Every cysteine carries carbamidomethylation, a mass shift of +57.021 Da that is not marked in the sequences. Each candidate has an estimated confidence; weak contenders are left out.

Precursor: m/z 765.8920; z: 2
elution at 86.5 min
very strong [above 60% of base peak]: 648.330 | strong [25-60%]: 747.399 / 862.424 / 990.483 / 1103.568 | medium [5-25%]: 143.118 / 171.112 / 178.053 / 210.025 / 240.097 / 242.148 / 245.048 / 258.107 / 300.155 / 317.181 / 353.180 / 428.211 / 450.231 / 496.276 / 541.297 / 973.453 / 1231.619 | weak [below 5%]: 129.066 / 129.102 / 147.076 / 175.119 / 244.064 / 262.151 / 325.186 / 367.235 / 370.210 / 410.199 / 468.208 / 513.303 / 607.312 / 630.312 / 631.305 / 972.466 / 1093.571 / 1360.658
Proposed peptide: GLEQLQDVPTSTSR
Match confidence: confident
Mods: none
Precursor error: +0.6 ppm
Bonds covered: 10 of 13
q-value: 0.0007
Neutral mass: 1529.769 Da
Specificity: one end was not made by the enzyme
Order taken from the database: G1-L2, P9-T10, S11-T12
Labelled peaks: 143.118 (a2), 171.112 (b2), 175.119 (y1), 240.097 (int EQ-H2O), 242.148 (int QL), 258.107 (int EQ), 262.151 (y2), 300.155 (b3), 370.210 (int QLQ), 410.199 (b4-H2O), 428.211 (b4), 450.231 (y4), 513.303 (a5), 541.297 (b5), 607.312 (y11-H2O++), 631.305 (y6-NH3), 648.330 (y6), 747.399 (y7), 862.424 (y8), 972.466 (y9-H2O), 973.453 (y9-NH3), 990.483 (y9), 1103.568 (y10), 1231.619 (y11), 1360.658 (y12)

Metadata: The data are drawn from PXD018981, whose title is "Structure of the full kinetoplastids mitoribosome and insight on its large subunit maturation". The study covers Leishmania tarentolae and Trypanosoma cruzi cruzi. Digestion was done with trypsin. Tandem mass spectra were obtained on Q Exactive.